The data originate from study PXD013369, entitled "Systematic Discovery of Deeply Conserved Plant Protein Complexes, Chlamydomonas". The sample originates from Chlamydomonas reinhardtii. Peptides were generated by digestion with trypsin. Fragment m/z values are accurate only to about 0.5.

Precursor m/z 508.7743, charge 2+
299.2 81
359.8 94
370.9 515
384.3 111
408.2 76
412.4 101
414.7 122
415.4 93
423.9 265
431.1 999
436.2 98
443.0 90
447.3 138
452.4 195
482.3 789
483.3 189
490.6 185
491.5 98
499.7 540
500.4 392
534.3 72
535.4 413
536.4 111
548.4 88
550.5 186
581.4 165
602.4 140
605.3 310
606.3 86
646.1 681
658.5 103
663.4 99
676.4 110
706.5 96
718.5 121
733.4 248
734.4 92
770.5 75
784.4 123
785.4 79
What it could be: {"IGLGAGTGSAGR": "secure, 99%"}
Chemical formula: C41H73N15O15
Precursor error: -6.9 ppm
Share of listed intensity explained: 28%
Bond coverage: 8 of 11
From protein: Uncharacterized protein (CHLRE_12g528400v5, A8J5A8)
Position in protein: 915-926
Precursor neutral mass: 1015.534 Da
Order not fixed by the main ion series: G8-A10, G11-R12
Annotated peaks: 384.3: a5 | 412.4: b5 | 423.9: y10^2 | 447.3: y5 | 452.4: y11^2 | 499.7: p-H2O^2 | 548.4: y6 | 605.3: y7 | 606.3: y7+i | 676.4: y8 | 733.4: y9 | 734.4: y9+i | 785.4: b10